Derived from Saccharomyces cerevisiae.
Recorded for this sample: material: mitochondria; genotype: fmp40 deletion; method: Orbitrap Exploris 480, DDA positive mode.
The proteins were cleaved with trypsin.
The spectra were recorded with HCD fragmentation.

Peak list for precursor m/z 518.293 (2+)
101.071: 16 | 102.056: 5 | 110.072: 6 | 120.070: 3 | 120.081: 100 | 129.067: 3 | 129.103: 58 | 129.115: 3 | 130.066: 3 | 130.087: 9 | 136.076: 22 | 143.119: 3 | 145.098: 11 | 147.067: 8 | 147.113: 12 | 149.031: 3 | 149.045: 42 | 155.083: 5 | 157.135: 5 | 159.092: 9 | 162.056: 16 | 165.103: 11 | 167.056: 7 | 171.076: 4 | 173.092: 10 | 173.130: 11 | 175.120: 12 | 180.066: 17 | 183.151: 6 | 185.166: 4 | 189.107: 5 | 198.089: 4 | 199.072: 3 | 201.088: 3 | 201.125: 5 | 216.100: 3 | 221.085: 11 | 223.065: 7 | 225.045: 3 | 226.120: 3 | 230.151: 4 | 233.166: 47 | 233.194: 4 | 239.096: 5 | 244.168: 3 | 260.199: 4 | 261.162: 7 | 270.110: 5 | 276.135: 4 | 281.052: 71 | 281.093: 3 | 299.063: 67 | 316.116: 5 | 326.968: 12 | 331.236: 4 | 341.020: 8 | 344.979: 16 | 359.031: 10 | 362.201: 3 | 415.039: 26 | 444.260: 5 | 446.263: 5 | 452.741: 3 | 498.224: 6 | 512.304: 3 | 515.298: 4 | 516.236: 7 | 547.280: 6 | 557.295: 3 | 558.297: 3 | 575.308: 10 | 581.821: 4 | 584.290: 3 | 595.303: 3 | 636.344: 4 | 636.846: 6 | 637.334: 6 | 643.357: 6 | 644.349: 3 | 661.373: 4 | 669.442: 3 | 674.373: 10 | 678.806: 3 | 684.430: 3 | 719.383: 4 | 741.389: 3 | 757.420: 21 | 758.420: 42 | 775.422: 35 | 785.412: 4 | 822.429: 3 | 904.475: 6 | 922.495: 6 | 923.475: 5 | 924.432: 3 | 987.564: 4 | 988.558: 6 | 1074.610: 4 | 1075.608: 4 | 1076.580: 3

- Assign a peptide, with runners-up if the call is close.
  LFTVEDAIK
Probability correct: 0.99

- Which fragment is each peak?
  120.081: Imm-F
129.103: y1-H2O
233.166: a2
775.422: y7
757.420: y7-H2O
147.113: y1
674.373: y6
575.308: y5
130.087: y1-NH3
261.162: b2
922.495: y8
904.475: y8-H2O
446.263: y4
316.116: int. EDA
102.056: Imm-E
260.199: y2
331.236: y3
452.741: y8-H2O++
557.295: y5-H2O